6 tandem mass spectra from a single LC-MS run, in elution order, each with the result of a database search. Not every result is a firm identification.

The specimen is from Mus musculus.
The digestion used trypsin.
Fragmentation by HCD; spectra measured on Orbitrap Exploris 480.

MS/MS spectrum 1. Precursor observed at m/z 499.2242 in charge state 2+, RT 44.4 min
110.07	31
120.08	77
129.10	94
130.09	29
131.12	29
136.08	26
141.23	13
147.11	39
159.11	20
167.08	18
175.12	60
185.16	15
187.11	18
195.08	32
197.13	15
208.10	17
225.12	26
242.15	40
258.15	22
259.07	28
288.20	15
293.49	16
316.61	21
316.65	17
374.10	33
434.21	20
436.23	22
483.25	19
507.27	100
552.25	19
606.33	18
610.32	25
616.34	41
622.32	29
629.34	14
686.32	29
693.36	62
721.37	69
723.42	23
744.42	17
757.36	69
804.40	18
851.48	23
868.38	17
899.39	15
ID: EM(+15.99)DVANFR
Estimated probability: 99%
Peak identities: imm. F 120.08 | y1 175.12 | b2-18 259.07 | b3-18 374.10 | y3 436.23 | y4 507.27 | y5 606.33 | y6 721.37 | y7-64 804.40

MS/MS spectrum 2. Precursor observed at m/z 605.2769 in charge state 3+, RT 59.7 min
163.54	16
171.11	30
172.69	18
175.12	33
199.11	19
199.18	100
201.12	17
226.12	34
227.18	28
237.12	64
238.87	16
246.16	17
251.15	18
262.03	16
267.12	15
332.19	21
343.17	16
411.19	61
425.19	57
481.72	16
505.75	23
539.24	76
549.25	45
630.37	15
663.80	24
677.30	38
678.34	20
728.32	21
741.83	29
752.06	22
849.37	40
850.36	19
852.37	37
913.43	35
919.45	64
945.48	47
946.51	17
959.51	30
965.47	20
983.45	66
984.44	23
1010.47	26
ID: YGGRDYHLDEFEANK
Estimated probability: 90%
Peak identities: y3 332.19 | b7^2+ 425.19 | b8^2+ 481.72 | b9^2+ 539.24 | b5 549.25 | b11^2+ 677.30 | b12^2+ 741.83 | b7 849.37 | y7 852.37 | y8 965.47

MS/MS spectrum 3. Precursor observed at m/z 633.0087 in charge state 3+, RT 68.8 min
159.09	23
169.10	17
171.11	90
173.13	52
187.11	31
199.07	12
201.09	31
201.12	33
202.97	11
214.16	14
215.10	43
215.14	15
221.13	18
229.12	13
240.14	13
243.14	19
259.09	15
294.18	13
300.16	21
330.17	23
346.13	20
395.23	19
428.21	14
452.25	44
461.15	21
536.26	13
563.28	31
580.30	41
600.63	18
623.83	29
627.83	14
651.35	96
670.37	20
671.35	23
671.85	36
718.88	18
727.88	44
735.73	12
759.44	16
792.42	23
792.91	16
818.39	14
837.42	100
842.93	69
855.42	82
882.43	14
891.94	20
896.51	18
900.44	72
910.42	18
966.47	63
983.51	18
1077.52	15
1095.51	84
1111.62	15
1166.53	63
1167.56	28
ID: SLELISTAADHSNAAIRK
Estimated probability: 90%
Peak identities: a2 173.13 | b2 201.12 | b3 330.17 | y12^2+ 627.83 | y13^2+ 671.35 | y13^2+ iso1 671.85 | y14-18^2+ 718.88 | y14^2+ 727.88 | y7 759.44 | y8 896.51 | b10-18 983.51

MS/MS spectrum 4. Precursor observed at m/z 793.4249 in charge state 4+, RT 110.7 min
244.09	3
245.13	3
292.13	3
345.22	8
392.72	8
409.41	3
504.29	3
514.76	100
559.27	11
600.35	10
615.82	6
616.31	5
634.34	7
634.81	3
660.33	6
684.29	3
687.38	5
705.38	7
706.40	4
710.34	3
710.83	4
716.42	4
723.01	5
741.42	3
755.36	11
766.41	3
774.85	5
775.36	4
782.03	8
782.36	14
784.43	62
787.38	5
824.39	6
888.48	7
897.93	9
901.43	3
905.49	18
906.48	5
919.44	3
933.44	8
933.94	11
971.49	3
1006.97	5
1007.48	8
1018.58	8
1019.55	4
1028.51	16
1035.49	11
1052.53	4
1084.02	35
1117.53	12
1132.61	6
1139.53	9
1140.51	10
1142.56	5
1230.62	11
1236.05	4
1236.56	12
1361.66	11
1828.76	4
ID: VFKEVLGDMLLTKPTEASADQLPSPSQLR
Estimated probability: 90%
Peak identities: y7^2+ 392.72 | b4 504.29 | y5 600.35 | y6 687.38 | b6 716.42 | y7-18 766.41 | y7 784.43 | b8 888.48 | b10 1132.61
Apparently also in the isolation window: IFYHPETTQLMILSASEATVK (3+, m/z 793.75): y6 634.34 | y7 705.38 | b6 787.38 | y9 905.49 | y10 1018.58 | b9 1117.53 | b10 1230.62 | b11 1361.66

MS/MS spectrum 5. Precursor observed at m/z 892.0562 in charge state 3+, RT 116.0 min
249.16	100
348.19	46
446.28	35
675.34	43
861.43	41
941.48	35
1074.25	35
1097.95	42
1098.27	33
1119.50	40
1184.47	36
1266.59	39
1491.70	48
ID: ANHGPGMAM(+15.99)NWPQFEEWSADLNR
Estimated probability: 35%
Alternative assignments: ANHGPGM(+15.99)AMNWPQFEEWSADLNR (prob. 25%); other (prob. 40%)
Peak identities (first sequence): y6 675.34 | y7 861.43 | y10 1266.59 | y12 1491.70

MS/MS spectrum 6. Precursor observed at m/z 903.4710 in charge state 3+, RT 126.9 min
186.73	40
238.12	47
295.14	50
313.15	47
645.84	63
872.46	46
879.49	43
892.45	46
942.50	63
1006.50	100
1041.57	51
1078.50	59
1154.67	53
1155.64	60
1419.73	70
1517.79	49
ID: GPGTSFEFALAIVEALVGKDM(+15.99)ANQVK
Estimated probability: 60%
Alternative assignments: other (prob. 40%)
Peak identities: b4-18 295.14 | b4 313.15 | y9 1006.50 | y10-64 1041.57 | b11 1078.50 | b14 1419.73 | y14 1517.79